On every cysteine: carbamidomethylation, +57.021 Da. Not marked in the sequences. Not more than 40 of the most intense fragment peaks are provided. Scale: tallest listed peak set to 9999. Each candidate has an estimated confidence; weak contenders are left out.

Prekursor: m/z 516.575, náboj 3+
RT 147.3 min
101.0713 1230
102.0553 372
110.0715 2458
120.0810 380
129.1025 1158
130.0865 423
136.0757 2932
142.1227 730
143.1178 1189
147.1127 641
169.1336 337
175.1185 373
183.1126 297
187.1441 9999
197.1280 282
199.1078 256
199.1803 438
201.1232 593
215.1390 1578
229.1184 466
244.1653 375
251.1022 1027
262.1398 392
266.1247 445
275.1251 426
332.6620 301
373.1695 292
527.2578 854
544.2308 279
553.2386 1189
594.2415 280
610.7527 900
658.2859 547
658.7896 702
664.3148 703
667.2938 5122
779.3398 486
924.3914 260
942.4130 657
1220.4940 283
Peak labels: 101.0713 imm Q, 110.0715 imm H, 129.1025 y1-18, 130.0865 y1-17, 136.0757 imm Y, 147.1127 y1, 187.1441 a2, 197.1280 b2-18, 201.1232 int ID-28, 215.1390 b2, 229.1184 int ID, 262.1398 y2, 266.1247 int HQ, 275.1251 int HH, 332.6620 y5^2+, 373.1695 y3-17, 527.2578 y4, 544.2308 y8-18^2+, 553.2386 y8^2+, 610.7527 y9^2+, 658.2859 y10-18^2+, 658.7896 y10-18^2+ isotope, 664.3148 y5, 667.2938 y10^2+, 779.3398 y6, 924.3914 y7-18, 942.4130 y7, 1220.4940 y9
Putative IDs: {"TIIDYYDHHQDK": 0.99}
Molecular formula: C69H98N18O23 | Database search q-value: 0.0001 | Protein: Alpha-galactosidase (Bma-gana-1, A0A1P6C4X6) | Location: 231-242 | Order taken from the database: T1-I2, H9-Q10

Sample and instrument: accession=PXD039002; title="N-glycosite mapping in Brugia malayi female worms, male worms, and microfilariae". Sample organism: Brugia malayi. Sample conditions: material: whole worms; time: adult male; treatment: PNGase F deglycosylation in 18O water; extract: total tryptic peptides (no enrichment). Digestion protease: trypsin. MS used: Q Exactive.